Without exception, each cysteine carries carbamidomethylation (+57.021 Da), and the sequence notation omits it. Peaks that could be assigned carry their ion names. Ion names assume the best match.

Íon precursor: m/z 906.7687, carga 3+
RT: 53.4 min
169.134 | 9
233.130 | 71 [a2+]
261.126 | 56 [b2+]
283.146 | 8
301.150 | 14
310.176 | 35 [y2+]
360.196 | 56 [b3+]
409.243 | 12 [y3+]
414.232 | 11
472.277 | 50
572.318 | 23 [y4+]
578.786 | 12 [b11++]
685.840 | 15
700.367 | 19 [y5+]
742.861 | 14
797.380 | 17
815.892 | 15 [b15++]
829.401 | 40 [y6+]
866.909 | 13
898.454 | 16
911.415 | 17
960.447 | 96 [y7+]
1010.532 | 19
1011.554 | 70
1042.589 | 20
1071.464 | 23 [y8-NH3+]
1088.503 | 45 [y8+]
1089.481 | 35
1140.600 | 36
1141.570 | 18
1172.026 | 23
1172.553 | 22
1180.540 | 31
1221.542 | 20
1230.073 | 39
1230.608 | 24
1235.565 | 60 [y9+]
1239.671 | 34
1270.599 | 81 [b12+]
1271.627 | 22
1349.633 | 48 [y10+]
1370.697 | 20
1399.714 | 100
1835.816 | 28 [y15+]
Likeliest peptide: M[+15.9949]LVATTHLGSENVNFQMEQYVYK (99%)
PTMs: oxidation on M1 | Chemical formula: C120H184N30O38S2 | Calculated monoisotopic mass: 2717.2829 Da | Intensity explained: 50% | Backbone bonds with an ion: 14 of 22 | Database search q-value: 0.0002 | Residues whose order the peaks leave open: M1-L2, A4-L8, G9-E11, Y22-K23

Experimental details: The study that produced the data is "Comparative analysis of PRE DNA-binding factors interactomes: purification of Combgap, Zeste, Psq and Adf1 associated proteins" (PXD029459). Sampled organism(s): Drosophila melanogaster. Conditions of this sample: strain: S2 cells; material: nuclear extract; extract: immunoprecipitation eluate. The proteins had been digested by trypsin. The instrument in this experiment was Orbitrap Fusion Lumos.